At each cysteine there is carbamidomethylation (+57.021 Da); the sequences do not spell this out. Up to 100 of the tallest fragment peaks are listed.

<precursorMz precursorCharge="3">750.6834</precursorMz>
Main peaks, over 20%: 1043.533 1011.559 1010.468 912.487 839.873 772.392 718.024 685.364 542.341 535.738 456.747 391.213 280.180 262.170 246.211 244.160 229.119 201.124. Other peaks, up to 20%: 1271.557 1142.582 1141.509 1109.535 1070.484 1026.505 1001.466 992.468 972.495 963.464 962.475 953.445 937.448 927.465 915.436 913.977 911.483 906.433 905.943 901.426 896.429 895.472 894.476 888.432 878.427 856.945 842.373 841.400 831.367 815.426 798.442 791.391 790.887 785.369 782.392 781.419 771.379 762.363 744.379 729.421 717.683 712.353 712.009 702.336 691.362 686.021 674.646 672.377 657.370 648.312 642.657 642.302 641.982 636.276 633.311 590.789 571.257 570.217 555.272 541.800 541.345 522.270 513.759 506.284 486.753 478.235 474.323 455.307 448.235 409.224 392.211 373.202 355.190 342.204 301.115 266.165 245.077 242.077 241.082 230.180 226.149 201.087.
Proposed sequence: VELK[Label:2H(4)]S[Phospho]EANDAVNS[Phospho]STK[Label:2H(4)]EEK[Label:2H(4)] - likely or VELK[Label:2H(4)]S[Phospho]EANDAVNSS[Phospho]TK[Label:2H(4)]EEK[Label:2H(4)] - unlikely or VELK[Label:2H(4)]S[Phospho]EANDAVNSST[Phospho]K[Label:2H(4)]EEK[Label:2H(4)] - unlikely
Too few site-determining ions to place the modification firmly.
Protein match: Protein CASC3 (CASC3, O15234); Organism: Homo sapiens
Fragment ions (top candidate): 201.09 is int EA, 201.12 is a2, 229.12 is b2, 246.21 is int LK[Label:2H(4)], 262.17 is y2-H2O, 280.18 is y2, 301.12 is int AND, 342.20 is b3, 391.21 is y3-H2O, 409.22 is y3, 456.75 is y8-H3PO4^2, 474.32 is b4, 486.75 is b9-H3PO4^2, 506.28 is y9-H3PO4^2, 522.27 is b10-H3PO4^2, 535.74 is b9^2, 541.35 is y4, 541.80 is y10-H3PO4^2, 555.27 is y9^2, 571.26 is b10^2, 590.79 is y10^2, 648.31 is y11^2, 674.65 is y17^3, 718.02 is precursor-H3PO4^3, 729.42 is y6, 798.44 is y7-H3PO4, 839.87 is y15-H3PO4^2, 841.40 is b7, 896.43 is y7, 905.94 is y16-H3PO4^2, 912.49 is y8-H3PO4, 962.48 is y17-H3PO4^2, 972.50 is b9-H3PO4, 992.47 is y8-H2O, 1001.47 is b18-H3PO4^2, 1010.47 is y8, 1011.56 is y9-H3PO4, 1043.53 is b10-H3PO4, 1070.48 is b9, 1109.54 is y9, 1141.51 is b10

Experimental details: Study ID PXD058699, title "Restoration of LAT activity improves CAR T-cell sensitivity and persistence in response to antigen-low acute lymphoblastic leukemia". The sample analysed here came from Homo sapiens. Recorded for this sample: strain: Jurkat (CD22BBz CAR clone) co-incubated with NALM6; material: cells; time: 15 min co-incubation; extract: phosphopeptides (TiO2 and Fe-NTA enrichment); fraction: high pH fraction 5. For digestion, trypsin was used. Acquisition details: instrument Q Exactive HF-X, fragmentation HCD.